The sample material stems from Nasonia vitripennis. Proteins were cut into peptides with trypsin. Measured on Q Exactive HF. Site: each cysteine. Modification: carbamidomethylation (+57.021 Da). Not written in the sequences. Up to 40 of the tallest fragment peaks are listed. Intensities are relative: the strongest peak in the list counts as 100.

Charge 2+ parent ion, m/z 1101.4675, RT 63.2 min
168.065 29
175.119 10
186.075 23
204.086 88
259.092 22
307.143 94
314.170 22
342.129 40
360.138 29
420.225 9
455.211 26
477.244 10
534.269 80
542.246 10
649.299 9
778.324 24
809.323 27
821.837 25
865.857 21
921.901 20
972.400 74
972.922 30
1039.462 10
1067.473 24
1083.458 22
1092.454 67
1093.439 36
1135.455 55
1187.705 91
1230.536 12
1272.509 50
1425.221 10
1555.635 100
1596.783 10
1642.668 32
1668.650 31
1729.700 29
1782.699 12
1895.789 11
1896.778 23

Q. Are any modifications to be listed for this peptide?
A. Nope.

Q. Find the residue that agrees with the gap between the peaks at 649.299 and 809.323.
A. The gap is 160.024, which matches cysteine (C) with carbamidomethylation, residue mass 160.031.

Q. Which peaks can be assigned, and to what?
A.
m/z 259.092: b2
m/z 307.143: y2
m/z 342.129: b3-H2O
m/z 360.138: b3
m/z 420.225: y3
m/z 455.211: b4-H2O
m/z 477.244: y4
m/z 534.269: y5
m/z 542.246: b5-H2O
m/z 649.299: y6
m/z 778.324: y12^2
m/z 809.323: y7
m/z 821.837: y13^2
m/z 921.901: y15^2
m/z 1067.473: b9
m/z 1092.454: p-H2O^2
m/z 1135.455: y9
m/z 1230.536: b10
m/z 1272.509: y10
m/z 1555.635: y12
m/z 1642.668: y13
m/z 1668.650: b13
m/z 1729.700: y14
m/z 1782.699: b15
m/z 1895.789: b16
m/z 1896.778: b16+i

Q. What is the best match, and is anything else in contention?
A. EETLSSPWHYYCDGGLCK (99%)